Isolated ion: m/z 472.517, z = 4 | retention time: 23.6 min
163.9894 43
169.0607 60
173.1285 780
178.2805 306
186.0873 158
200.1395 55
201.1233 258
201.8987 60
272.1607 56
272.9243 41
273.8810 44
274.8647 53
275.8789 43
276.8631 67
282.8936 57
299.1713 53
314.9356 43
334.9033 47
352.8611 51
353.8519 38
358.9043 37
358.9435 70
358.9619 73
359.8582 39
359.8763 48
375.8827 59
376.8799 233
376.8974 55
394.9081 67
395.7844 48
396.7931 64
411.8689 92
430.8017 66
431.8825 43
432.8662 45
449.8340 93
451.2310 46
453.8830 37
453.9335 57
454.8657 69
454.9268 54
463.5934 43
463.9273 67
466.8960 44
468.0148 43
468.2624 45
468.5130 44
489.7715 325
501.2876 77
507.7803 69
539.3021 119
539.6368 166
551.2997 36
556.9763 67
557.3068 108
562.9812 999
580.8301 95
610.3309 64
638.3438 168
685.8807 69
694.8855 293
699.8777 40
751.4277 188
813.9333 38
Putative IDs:
1. SLANIIDHTALKPHTQK - 90%
Modifications: none | Elemental formula: C83H139N25O25 | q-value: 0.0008 | Source protein: Deoxyribose-phosphate aldolase (deoC, P39121) | Position in protein: 2-18 | Neutral mass: 1886.039 Da | Residues whose order the peaks leave open: S1-L2, H8-K12, P13-K17
Fragment matches: 173.1285 -> a2, 186.0873 -> int. AN, 201.1233 -> b2, 272.1607 -> b3, 299.1713 -> int. LAN, 463.5934 -> y12^3, 463.9273 -> y12^3 13C, 468.0148 -> precursor-H2O^4, 468.2624 -> precursor-NH3^4, 468.5130 -> precursor-NH3^4 13C, 501.2876 -> y13^3, 539.3021 -> y14^3, 539.6368 -> y14^3 13C, 562.9812 -> y15^3, 580.8301 -> y10^2, 610.3309 -> y5, 638.3438 -> y11^2, 685.8807 -> y12-H2O^2, 694.8855 -> y12^2, 751.4277 -> y13^2

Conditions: The sample comes from Bacillus subtilis subsp. subtilis str. 168. Experimental condition: strain: 168; material: cells, soluble proteome; treatment: in-cell crosslinking with DSSO; extract: crosslinked peptides enriched by cation exchange and size exclusion chromatography. Proteins were subjected to digestion with trypsin. Acquisition was done on Orbitrap Fusion Lumos.